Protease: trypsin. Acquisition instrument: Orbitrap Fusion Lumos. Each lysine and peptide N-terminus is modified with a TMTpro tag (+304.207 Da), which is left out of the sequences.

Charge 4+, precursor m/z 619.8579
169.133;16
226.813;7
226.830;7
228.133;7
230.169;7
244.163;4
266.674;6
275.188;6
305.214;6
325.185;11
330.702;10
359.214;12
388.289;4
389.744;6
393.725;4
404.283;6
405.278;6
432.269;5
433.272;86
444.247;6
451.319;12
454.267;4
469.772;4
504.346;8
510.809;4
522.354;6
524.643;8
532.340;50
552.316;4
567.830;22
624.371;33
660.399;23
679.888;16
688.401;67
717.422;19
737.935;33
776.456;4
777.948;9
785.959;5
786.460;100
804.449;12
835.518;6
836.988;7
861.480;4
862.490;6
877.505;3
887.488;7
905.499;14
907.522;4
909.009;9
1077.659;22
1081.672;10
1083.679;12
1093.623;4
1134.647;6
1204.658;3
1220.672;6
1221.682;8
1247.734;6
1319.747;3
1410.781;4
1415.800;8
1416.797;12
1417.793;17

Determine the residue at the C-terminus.
R, arginine.

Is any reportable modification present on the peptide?
None.

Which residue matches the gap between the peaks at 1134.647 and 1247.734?
A residue mass of 113.084, that of leucine or isoleucine (L/I), matches the observed gap of 113.087.

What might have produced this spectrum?
QVQGSTPVQLNLENGKR (high)

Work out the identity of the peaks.
786.460 is y11++ | 433.272 is b1+ | 688.401 is y9++ | 532.340 is b2+ | 624.371 is y8++ | 737.935 is y10++ | 660.399 is b3+ | 567.830 is y7++ | 717.422 is b4+ | 679.888 is y9-NH3++ | 905.499 is b6+ | 804.449 is b5+ | 325.185 is int PVQ | 909.009 is y14++ | 777.948 is y11-NH3++ | 504.346 is a2+ | 524.643 is y11+++ | 836.988 is y12++ | 228.133 is int VQ | 887.488 is b6-H2O+ | 305.214 is intact tag | 405.278 is a1+ | 1247.734 is y8+ | 389.744 is y4++ | 1134.647 is y7+ | 776.456 is a5+ | 907.522 is y5+ | 510.809 is y6++ | 552.316 is int PVQLN | 454.267 is y5++ | 877.505 is a6+

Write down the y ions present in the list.
y4, y5, y6, y7, y8, y9, y10, y11, y12 and y14.